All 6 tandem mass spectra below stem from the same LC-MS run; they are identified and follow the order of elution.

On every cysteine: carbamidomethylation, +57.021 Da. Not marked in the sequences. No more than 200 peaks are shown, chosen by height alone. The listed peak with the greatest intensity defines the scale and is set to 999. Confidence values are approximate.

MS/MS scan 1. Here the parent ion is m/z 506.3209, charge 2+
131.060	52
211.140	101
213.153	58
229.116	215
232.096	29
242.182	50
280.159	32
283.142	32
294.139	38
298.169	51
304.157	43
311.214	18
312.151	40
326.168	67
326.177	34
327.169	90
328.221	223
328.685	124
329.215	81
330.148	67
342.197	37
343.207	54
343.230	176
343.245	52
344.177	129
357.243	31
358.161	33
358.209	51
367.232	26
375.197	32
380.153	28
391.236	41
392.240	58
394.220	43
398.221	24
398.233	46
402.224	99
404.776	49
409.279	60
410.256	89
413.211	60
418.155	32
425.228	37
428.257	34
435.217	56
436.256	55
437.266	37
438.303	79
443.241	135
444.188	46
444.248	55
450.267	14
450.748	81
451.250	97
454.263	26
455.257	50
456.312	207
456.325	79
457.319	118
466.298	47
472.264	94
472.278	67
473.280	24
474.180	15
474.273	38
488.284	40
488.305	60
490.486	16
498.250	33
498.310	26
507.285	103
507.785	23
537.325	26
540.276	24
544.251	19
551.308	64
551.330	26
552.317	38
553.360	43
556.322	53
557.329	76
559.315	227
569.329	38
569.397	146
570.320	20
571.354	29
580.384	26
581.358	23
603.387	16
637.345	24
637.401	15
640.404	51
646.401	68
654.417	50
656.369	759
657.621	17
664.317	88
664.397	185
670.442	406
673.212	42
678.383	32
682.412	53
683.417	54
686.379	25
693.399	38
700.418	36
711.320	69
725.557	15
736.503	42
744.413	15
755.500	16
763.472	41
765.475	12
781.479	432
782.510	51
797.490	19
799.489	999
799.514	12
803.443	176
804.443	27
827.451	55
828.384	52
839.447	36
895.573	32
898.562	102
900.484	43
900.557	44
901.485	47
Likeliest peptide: LVETLKPLV - 99%
Mass error: -10.2 ppm | Observed mass: 1010.627 Da
Peak assignments: 326.168 = internal ETL-H2O | 328.221 = y3 | 342.197 = b3 | 343.230 = internal TLK | 344.177 = internal ETL | 391.236 = b7²⁺ | 425.228 = b4-H2O | 438.303 = y4-H2O | 443.241 = b4 | 444.248 = b4+i | 456.312 = y4 | 457.319 = y4+i | 556.322 = b5 | 569.397 = y5 | 670.442 = y6 | 763.472 = b7-H2O | 781.479 = b7 | 799.489 = y7 | 898.562 = y8

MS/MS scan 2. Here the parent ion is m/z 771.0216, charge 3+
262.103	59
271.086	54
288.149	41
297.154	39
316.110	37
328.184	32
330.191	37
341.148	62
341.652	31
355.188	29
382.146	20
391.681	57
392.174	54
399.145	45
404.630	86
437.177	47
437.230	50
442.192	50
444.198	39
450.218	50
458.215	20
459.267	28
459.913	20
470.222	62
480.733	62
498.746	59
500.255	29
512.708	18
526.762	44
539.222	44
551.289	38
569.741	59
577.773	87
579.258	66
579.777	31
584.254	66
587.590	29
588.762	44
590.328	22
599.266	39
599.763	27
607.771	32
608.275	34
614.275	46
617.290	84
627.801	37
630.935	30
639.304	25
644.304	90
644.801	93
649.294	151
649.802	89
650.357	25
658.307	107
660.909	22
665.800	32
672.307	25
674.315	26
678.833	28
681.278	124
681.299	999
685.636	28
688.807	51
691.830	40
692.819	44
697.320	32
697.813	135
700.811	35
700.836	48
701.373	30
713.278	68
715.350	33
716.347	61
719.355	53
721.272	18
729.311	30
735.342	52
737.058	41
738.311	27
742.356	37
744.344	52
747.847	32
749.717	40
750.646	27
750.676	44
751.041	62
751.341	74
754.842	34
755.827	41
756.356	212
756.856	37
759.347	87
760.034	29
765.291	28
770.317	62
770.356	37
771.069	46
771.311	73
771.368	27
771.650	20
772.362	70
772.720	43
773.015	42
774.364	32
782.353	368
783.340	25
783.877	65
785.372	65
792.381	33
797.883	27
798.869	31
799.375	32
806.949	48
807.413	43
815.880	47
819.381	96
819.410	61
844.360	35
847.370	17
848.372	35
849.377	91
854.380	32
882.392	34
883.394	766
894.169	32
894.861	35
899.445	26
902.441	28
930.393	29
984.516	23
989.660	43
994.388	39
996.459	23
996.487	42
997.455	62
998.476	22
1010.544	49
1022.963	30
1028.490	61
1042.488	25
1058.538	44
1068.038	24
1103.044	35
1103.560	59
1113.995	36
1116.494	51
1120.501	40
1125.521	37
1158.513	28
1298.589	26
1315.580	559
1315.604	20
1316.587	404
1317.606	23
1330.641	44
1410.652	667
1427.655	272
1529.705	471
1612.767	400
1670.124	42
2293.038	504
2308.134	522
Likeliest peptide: NISVHGYQEEGTITTPFDM[+15.9949]R - 99%
Mass error: -6.8 ppm | Observed mass: 2310.043 Da
Peak assignments: 297.154 = b3-H2O | 316.110 = internal EEG | 341.148 = y5²⁺ | 341.652 = y5²⁺+i | 391.681 = y6²⁺ | 437.177 = y3 | 442.192 = y7²⁺ | 450.218 = b8²⁺ | 498.746 = y8²⁺ | 551.289 = b5 | 577.773 = y10²⁺ | 579.258 = b10²⁺ | 584.254 = y4 | 599.266 = b11-NH3²⁺ | 599.763 = b11-NH3²⁺+i | 607.771 = b11²⁺ | 608.275 = b11²⁺+i | 649.294 = b12-H2O²⁺ | 658.307 = b12²⁺ | 681.299 = y5 | 697.813 = y12-H2O²⁺ | 756.356 = b14-H2O²⁺ | 756.856 = b14-H2O²⁺+i | 782.353 = y6 | 815.880 = b15²⁺ | 882.392 = b8-NH3 | 883.394 = y7 | 899.445 = b8 | 996.487 = y8 | 1028.490 = b9 | 1315.580 = b12 | 1316.587 = b12+i | 1410.652 = b13-H2O | 1529.705 = b14 | 1612.767 = b15-H2O

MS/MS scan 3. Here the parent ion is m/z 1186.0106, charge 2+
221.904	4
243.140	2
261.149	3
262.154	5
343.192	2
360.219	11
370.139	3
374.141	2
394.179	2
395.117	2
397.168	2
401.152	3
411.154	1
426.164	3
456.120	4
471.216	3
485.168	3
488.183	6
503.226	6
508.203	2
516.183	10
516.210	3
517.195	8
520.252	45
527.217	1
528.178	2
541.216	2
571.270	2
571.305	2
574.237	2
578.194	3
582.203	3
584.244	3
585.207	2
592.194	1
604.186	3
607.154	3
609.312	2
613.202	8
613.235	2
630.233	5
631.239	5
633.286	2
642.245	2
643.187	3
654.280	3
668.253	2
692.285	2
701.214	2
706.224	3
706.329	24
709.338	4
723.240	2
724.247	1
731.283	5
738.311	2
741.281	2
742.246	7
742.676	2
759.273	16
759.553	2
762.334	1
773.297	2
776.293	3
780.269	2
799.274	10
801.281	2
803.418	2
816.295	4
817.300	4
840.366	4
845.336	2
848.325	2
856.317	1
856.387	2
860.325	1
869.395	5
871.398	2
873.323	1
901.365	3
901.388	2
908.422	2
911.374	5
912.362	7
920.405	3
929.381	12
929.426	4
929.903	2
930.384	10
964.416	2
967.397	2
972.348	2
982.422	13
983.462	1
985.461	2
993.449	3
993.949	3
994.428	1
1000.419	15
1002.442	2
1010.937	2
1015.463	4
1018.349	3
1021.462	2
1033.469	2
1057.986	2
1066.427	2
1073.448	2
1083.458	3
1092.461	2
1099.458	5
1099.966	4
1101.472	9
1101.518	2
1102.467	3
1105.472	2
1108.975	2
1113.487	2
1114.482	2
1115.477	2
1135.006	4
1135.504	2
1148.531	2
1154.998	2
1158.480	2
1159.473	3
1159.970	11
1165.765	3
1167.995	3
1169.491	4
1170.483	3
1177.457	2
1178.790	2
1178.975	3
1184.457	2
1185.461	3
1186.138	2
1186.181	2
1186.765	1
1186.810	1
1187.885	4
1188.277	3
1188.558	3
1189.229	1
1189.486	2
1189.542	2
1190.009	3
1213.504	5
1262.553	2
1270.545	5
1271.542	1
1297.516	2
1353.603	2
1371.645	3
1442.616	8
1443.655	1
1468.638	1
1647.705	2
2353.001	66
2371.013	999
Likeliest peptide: GVDDENEGLATGTENYWCVNK - 90%
Mass error: -0.2 ppm | Observed mass: 2370.007 Da
Peak assignments: 343.192 = y3-NH3 | 360.219 = y3 | 503.226 = y4-NH3 | 516.183 = b5 | 520.252 = y4 | 613.202 = b6-NH3 | 630.233 = b6 | 706.329 = y5 | 731.283 = a7 | 742.246 = b7-NH3 | 759.273 = b7 | 799.274 = b8-NH3 | 816.295 = b8 | 817.300 = b8+i | 869.395 = y6 | 871.398 = y15²⁺ | 901.388 = a9 | 911.374 = b9-H2O | 912.362 = b9-NH3 | 929.381 = b9 | 930.384 = b9+i | 1000.419 = b10 | 1083.458 = b11-H2O | 1099.458 = y19-NH3²⁺ | 1099.966 = y19-NH3²⁺+i | 1101.472 = b11 | 1102.467 = b11+i | 1158.480 = b12 | 1270.545 = y10 | 1271.542 = y10+i | 1442.616 = y12

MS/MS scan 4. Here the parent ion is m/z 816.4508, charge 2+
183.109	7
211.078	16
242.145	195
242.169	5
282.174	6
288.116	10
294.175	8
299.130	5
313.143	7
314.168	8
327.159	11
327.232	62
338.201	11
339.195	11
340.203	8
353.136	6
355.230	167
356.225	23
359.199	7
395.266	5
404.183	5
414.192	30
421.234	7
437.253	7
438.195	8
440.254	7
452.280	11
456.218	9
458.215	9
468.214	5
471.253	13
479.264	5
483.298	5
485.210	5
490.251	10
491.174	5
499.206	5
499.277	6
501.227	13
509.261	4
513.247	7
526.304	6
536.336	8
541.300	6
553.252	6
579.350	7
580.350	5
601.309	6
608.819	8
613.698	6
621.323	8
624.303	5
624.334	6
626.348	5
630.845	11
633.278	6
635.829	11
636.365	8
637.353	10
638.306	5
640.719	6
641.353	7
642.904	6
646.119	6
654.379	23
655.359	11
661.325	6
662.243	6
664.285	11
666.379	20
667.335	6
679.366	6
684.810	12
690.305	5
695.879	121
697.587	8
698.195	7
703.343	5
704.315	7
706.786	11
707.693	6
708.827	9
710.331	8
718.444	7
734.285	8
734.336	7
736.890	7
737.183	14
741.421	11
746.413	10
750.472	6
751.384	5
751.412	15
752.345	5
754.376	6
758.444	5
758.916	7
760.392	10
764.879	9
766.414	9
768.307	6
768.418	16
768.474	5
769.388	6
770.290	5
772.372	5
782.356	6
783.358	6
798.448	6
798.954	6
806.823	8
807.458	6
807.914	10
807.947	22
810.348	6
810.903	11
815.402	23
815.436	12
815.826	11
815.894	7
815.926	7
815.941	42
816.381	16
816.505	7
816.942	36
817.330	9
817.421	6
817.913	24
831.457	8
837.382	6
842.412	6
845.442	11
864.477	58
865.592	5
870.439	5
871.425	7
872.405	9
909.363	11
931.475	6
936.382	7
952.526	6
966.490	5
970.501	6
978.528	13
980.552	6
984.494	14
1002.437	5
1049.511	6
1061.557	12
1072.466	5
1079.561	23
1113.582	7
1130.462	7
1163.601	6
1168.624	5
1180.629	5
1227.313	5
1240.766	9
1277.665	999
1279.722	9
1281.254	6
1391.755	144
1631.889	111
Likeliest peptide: AAVIPTTNPTSTAIFK - 90%
Mass error: -3.7 ppm | Observed mass: 1630.887 Da
Peak assignments: 242.145 = b3 | 294.175 = y2 | 355.230 = b4 | 452.280 = b5 | 579.350 = y5 | 580.350 = y5+i | 636.365 = b7-H2O | 654.379 = b7 | 666.379 = y6 | 695.879 = y13²⁺ | 736.890 = y14-NH3²⁺ | 751.384 = b8-NH3 | 768.418 = b8 | 807.947 = precursor-NH3²⁺ | 864.477 = y8 | 978.528 = y9 | 1061.557 = y10-H2O | 1079.561 = y10 | 1163.601 = y11-NH3 | 1180.629 = y11 | 1277.665 = y12 | 1631.889 = precursor

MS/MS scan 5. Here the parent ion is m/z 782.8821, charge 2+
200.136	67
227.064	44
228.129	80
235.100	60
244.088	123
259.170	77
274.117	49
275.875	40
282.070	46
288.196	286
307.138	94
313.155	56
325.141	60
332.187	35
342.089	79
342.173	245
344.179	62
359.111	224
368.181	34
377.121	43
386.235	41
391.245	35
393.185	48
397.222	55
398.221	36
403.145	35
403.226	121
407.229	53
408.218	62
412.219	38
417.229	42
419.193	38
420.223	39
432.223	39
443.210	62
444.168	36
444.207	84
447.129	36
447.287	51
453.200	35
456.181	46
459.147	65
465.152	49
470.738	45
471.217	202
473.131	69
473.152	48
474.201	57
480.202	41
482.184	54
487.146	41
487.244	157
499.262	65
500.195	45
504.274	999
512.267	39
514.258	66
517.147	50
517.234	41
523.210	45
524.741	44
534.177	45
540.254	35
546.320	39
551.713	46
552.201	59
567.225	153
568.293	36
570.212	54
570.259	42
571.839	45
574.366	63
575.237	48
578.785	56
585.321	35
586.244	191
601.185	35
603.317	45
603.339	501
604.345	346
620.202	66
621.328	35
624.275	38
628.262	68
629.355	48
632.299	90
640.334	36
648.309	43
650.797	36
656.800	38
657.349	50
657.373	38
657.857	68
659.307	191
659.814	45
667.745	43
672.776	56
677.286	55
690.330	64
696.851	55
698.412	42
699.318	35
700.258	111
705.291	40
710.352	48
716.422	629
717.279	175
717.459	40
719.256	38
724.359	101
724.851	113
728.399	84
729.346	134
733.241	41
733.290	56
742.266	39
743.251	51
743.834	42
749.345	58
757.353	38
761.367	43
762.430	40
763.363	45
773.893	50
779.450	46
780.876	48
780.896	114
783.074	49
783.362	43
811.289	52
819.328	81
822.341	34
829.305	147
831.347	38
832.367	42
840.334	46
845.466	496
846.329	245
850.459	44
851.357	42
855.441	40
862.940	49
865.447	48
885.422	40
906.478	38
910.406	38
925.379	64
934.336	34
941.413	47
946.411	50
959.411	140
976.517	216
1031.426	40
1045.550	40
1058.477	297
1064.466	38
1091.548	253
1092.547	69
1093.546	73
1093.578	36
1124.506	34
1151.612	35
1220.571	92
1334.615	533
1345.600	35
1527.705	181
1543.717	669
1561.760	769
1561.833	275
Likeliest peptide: NINEDMELVTDLR picked at isotope +3 - 99%
Observed mass: 1563.750 Da (M+3 peak)
Peak assignments: 200.136 = a2 | 228.129 = b2 | 288.196 = y2 | 342.173 = b3 | 403.226 = y3 | 453.200 = b4-H2O | 471.217 = b4 | 487.244 = y4-NH3 | 504.274 = y4 | 585.321 = y5-H2O | 586.244 = b5 | 603.339 = y5 | 604.345 = y5+i | 659.307 = y11-NH3²⁺ | 659.814 = y11-NH3²⁺+i | 698.412 = y6-H2O | 700.258 = b6-NH3 | 716.422 = y6 | 717.279 = b6 | 724.359 = y12²⁺ | 829.305 = b7-NH3 | 845.466 = y7 | 846.329 = b7 | 941.413 = b8-H2O | 959.411 = b8 | 976.517 = y8 | 1058.477 = b9 | 1091.548 = y9 | 1092.547 = y9+i | 1093.546 = y9+2i | 1220.571 = y10 | 1334.615 = y11

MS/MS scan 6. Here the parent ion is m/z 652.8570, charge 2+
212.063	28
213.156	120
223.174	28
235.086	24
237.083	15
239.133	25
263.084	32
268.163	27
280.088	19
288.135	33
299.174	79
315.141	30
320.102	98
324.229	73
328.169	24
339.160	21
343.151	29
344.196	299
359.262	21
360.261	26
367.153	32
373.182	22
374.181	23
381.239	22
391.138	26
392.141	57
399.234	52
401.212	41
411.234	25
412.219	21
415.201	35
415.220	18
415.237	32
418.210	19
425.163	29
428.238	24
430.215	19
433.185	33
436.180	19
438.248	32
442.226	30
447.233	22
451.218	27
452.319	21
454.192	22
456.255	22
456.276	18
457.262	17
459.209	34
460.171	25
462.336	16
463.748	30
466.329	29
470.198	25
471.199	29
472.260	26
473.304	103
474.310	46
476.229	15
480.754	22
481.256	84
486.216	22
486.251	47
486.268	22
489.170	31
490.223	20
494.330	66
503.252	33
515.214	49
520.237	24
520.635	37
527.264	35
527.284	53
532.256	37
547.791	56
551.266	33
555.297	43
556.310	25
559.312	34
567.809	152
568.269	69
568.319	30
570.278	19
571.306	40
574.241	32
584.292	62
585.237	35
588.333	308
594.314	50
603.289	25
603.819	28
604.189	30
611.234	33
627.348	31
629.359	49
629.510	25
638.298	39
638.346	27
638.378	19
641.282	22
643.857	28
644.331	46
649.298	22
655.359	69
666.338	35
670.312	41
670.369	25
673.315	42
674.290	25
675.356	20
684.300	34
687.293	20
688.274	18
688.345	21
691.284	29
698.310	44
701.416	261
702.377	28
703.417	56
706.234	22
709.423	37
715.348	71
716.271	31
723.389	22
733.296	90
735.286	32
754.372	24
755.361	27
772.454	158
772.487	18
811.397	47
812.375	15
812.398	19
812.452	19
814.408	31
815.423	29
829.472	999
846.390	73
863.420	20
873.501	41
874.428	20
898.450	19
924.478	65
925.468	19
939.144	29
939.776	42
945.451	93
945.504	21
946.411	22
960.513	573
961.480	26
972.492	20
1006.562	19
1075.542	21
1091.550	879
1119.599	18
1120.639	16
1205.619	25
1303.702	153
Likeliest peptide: VIMMGAIDNLVK picked at isotope +1 - 99%
Observed mass: 1303.699 Da (M+1 peak)
Peak assignments: 213.156 = b2 | 263.084 = internal MM | 344.196 = b3 | 359.262 = y3 | 415.237 = y8²⁺ | 442.226 = internal DNLV | 456.276 = y4-NH3 | 473.304 = y4 | 474.310 = y4+i | 480.754 = y9²⁺ | 481.256 = y9²⁺+i | 532.256 = b5 | 571.306 = y5-NH3 | 588.333 = y5 | 594.314 = y11-NH3²⁺ | 603.289 = b6 | 643.857 = precursor-NH3²⁺ | 701.416 = y6 | 772.454 = y7 | 812.452 = y8-NH3 | 829.472 = y8 | 945.451 = b9 | 960.513 = y9 | 1091.550 = y10 | 1303.702 = precursor

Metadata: The protein sample was treated with trypsin for digestion.